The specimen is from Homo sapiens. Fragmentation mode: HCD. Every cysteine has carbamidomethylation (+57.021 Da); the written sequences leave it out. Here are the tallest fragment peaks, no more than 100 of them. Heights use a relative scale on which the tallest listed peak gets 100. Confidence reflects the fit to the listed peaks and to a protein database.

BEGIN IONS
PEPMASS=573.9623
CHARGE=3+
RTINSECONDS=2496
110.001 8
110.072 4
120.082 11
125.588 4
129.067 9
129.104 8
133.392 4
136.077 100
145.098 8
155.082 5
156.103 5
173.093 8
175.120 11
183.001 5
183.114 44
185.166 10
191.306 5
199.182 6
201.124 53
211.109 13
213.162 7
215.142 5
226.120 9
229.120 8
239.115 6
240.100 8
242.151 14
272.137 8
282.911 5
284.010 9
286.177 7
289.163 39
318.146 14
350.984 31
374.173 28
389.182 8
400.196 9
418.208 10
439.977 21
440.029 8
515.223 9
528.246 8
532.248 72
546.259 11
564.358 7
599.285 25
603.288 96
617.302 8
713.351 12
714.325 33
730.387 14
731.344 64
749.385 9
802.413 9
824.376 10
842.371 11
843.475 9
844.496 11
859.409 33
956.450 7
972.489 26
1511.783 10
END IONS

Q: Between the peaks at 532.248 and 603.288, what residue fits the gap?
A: The difference is 71.040, which corresponds to alanine (A), residue mass 71.037.

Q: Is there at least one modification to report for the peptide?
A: No reportable modification.

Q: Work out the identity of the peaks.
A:
m/z 175.120: y1+
m/z 289.163: y2+
m/z 418.208: y3+
m/z 532.248: y4+
m/z 603.288: y5+
m/z 731.344: y6+
m/z 859.409: y7+
m/z 972.489: y8+
m/z 229.120: b2+
m/z 272.137: y2-NH3+
m/z 400.196: y3-H2O+
m/z 515.223: y4-NH3+
m/z 714.325: y6-NH3+
m/z 842.371: y7-NH3+
m/z 211.109: b2-H2O+
m/z 374.173: b3-H2O+
m/z 546.259: b5-H2O+
m/z 617.302: b6-H2O+
m/z 730.387: b7-H2O+
m/z 843.475: b8-H2O+
m/z 201.124: a2+
m/z 145.098: internal AT-CO
m/z 155.082: internal AT-H2O
m/z 173.093: internal AT
m/z 242.151: internal LQ
m/z 286.177: internal TAL
m/z 136.077: immonium Y

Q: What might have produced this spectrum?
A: EVYATALLQQANENR (confident)

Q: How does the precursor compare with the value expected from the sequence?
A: Error +3.7 ppm vs. calculated m/z 573.9602.

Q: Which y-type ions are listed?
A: y1, y2, y3, y4, y5, y6, y7 and y8.

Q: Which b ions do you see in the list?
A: b2.

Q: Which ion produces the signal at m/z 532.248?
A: The signal at m/z 532.248 corresponds to y4+, namely the last 4 residues (NENR), charge 1+.